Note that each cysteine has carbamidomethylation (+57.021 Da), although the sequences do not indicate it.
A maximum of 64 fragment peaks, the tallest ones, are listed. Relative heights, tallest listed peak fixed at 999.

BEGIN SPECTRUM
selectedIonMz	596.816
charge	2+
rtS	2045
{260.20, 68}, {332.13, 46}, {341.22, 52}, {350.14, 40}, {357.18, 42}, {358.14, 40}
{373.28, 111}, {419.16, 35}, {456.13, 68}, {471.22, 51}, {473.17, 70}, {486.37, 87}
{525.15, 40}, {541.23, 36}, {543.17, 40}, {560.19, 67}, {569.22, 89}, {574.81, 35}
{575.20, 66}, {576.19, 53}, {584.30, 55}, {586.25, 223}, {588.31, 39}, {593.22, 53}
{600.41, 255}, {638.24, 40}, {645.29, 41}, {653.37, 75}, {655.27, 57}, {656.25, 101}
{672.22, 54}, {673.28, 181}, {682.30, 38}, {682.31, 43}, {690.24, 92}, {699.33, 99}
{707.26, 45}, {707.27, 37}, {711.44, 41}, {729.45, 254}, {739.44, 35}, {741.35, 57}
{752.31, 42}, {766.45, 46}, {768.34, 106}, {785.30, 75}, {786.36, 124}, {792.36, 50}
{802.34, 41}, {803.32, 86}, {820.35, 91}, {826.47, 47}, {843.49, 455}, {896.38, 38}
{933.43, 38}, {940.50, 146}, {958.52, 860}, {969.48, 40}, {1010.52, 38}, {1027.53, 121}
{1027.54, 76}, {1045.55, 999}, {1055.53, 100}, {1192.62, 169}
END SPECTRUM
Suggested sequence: FSDNENLIIK
Match confidence: 0.99
Alternatives: -
PTMs: none
Formula: C53H85N13O18
Monoisotopic mass: 1191.6136 Da
Backbone bonds with an ion: 8 of 9
Neutral mass: 1191.617 Da
Residues whose order the peaks leave open: I9-K10
Matched peaks: 260.20 (y2+), 332.13 (b3-H2O+), 341.22 (int NLI), 350.14 (b3+), 357.18 (int ENL), 358.14 (int NEN), 373.28 (y3+), 471.22 (int NENL), 473.17 (int DNEN), 486.37 (y4+), 576.19 (b5-NH3+), 588.31 (precursor-NH3++), 593.22 (b5+), 600.41 (y5+), 690.24 (b6-NH3+), 707.26 (b6+), 711.44 (y6-H2O+), 729.45 (y6+), 792.36 (a7+), 802.34 (b7-H2O+), 803.32 (b7-NH3+), 820.35 (b7+), 826.47 (y7-NH3+), 843.49 (y7+), 933.43 (b8+), 940.50 (y8-H2O+), 958.52 (y8+), 1027.54 (y9-H2O+), 1045.55 (y9+), 1192.62 (precursor+)

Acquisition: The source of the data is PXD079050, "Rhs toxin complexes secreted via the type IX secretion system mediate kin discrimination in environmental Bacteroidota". The origin of the sample is Chryseobacterium nematophagum. Conditions of this sample: material: culture supernatant (secreted proteins); genotype: wild type; time: overnight culture; extract: TCA precipitation. Cleavage enzyme: trypsin. The spectra were recorded on timsTOF HT.